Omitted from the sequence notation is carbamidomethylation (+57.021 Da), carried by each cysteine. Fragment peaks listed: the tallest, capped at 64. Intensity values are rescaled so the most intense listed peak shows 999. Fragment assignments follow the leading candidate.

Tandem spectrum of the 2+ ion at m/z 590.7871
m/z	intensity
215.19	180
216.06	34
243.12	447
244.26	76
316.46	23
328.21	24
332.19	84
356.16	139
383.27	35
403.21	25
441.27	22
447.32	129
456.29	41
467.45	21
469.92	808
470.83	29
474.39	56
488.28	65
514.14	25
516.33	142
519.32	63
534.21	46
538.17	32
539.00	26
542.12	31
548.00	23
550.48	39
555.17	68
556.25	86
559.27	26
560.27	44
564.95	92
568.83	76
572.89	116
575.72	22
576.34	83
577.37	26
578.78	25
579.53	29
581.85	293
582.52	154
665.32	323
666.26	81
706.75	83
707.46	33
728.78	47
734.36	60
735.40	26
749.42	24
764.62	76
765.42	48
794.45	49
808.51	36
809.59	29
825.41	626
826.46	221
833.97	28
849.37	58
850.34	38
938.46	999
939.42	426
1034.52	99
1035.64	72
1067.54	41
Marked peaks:
- y3, 332.19
- y4, 447.32
- y6, 665.32
- y7, 825.41
- y8, 938.46
- y8^2, 469.92
- y9, 1067.54
- b2, 243.12
- b3, 356.16
- b4, 516.33
- b6, 734.36
- b7, 849.37
- b9, 1034.52
- y5-18, 576.34
- a2, 215.19
- a3, 328.21
- a4, 488.28
- a5, 559.27
- precursor-18^2, 581.85
- y6 13C, 666.26
- b6 13C, 735.40
- y7 13C, 826.46
- b7 13C, 850.34
- y8 13C, 939.42
- b9 13C, 1035.64
Suggested sequence: IEICAFDGQK, confident
Matched intensity: 75%; Cleavages seen: 7 of 9

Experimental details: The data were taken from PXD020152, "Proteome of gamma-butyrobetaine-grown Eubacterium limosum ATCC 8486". This one is from Eubacterium limosum. Sample details: strain: ATCC 8486; genome: CP019962.1; material: cells; treatment: gamma-butyrobetaine as growth substrate; dose: 50 mM; medium: defined anaerobic low salt medium. Proteolysis was carried out with trypsin. Which instrument? Orbitrap Fusion. Fragment tolerance: 0.5 m/z.